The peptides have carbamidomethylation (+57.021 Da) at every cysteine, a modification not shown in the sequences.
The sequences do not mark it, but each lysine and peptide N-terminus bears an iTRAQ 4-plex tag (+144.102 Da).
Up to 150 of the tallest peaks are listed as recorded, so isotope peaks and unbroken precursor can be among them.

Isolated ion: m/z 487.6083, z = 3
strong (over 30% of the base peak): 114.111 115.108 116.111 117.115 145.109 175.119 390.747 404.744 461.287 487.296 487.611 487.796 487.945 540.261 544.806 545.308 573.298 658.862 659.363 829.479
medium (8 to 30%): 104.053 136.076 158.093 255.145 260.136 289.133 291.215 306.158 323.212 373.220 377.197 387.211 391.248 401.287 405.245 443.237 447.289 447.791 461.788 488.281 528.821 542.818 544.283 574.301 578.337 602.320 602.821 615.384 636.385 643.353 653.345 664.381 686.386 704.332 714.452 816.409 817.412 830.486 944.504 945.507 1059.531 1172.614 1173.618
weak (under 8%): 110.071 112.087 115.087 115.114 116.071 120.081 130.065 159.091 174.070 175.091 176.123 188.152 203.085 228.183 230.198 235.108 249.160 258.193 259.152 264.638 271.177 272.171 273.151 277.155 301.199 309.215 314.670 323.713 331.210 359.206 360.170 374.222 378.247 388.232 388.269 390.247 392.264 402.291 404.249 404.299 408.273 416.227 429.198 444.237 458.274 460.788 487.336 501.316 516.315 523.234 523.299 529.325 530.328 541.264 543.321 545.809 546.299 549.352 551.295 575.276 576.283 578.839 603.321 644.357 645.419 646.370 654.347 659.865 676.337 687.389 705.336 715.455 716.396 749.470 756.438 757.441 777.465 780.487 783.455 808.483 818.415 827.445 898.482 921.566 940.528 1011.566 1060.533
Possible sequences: {"IDKYLYAMR": "99%"}
Modifications: only the fixed ones | Formula: C62[13C]6H109N15[15N]2O16S | Theoretical neutral mass: 1459.8101 Da | Mass error: -4.8 ppm | Backbone bonds with an ion: 8 of 8 | From protein: Hexokinase-1 (Hk1, P17710) | Taxon: Mus musculus
Labelled peaks: 104.053 -> imm. M; 112.087 -> imm. R-NH3; 114.111 -> reporter; 115.108 -> reporter; 115.114 -> reporter; 116.111 -> reporter; 117.115 -> reporter; 136.076 -> imm. Y; 145.109 -> whole tag; 158.093 -> y1-NH3; 175.091 -> AM-CO internal; 175.119 -> y1; 176.123 -> y1 13C; 203.085 -> AM internal; 230.198 -> a1; 235.108 -> YA internal; 249.160 -> YL-CO internal; 258.193 -> b1; 277.155 -> YL internal; 289.133 -> y2-NH3; 306.158 -> y2; 323.212 -> b3++; 323.713 -> b3++ 13C; 360.170 -> y3-NH3; 373.220 -> b2; 374.222 -> b2 13C; 377.197 -> y3; 388.232 -> DK internal; 404.744 -> b4++; 405.245 -> b4++ 13C; 461.287 -> b5++; 461.788 -> b5++ 13C; 487.611 -> precursor+++; 487.945 -> precursor+++ 13C; 488.281 -> precursor+++ 13C2; 523.234 -> y4-NH3; 540.261 -> y4; 541.264 -> y4 13C; 542.818 -> b6++; 543.321 -> b6++ 13C; 544.806 -> y7++; 545.308 -> y7++ 13C; 545.809 -> y7++ 13C2; 549.352 -> KYL internal; 551.295 -> DKY internal; 578.337 -> b7++; 578.839 -> b7++ 13C; 602.320 -> y8++; 602.821 -> y8++ 13C; 603.321 -> y8++ 13C2; 645.419 -> b3; 653.345 -> y5; 654.347 -> y5 13C; 664.381 -> DKYL internal; 780.487 -> a4; 808.483 -> b4; 816.409 -> y6; 817.412 -> y6 13C; 818.415 -> y6 13C2; 921.566 -> b5

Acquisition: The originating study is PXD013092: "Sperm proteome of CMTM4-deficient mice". Sample species: Mus musculus. The enzyme used for digestion was trypsin. Instrument: Q Exactive.